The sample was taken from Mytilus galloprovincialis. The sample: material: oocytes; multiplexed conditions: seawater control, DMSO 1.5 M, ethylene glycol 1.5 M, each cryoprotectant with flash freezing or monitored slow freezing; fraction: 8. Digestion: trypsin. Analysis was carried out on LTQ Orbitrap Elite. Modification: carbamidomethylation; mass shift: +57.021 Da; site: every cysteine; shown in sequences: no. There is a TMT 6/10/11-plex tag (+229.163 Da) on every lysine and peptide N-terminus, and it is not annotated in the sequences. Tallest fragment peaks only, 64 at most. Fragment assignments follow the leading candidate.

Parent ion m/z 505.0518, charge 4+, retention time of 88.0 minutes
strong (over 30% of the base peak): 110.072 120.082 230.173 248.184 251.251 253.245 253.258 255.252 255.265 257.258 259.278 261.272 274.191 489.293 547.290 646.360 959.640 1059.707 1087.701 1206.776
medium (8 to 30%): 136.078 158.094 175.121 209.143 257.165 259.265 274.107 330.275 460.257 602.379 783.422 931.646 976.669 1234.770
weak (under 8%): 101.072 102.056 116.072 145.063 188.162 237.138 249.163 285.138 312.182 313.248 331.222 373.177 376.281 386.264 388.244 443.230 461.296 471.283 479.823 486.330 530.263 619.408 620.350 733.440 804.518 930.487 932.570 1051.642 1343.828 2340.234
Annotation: imm. Q 101.072, imm. E 102.056, imm. H 110.072, imm. F 120.082, int. SG 145.063, y(1)-NH3 158.094, y(1) 175.121, int. HV-CO 209.143, whole tag 230.173, int. HV 237.138, y(2)-NH3 257.165, int. SGE 274.107, y(2) 274.191, int. FH 285.138, b(1) 331.222, int. VSGE 373.177, b(2) 388.244, y(4)-NH3 443.230, y(4) 460.257, a(3) 461.296, b(3)-H2O 471.283, int. KQ 486.330, b(3) 489.293, y(5)-NH3 530.263, y(5) 547.290, b(4) 602.379, y(6) 646.360, y(7) 783.422, y(8) 930.487, a(5) 931.646, b(5) 959.640, a(6) 1059.707, b(6) 1087.701, a(7) 1206.776, b(7) 1234.770
Match: TGTLKQFHVSGEVR
Confidence: probable, 90%
Mods: only the fixed ones
Molecular formula: C84[13C]8H151N23[15N]2O25
Calculated mass: 2016.1522 Da
Mass error: +12.8 ppm
Cleavages seen: 12 of 13
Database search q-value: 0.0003
Observed mass: 2016.178 Da
Stretches of unproven order: G11-E12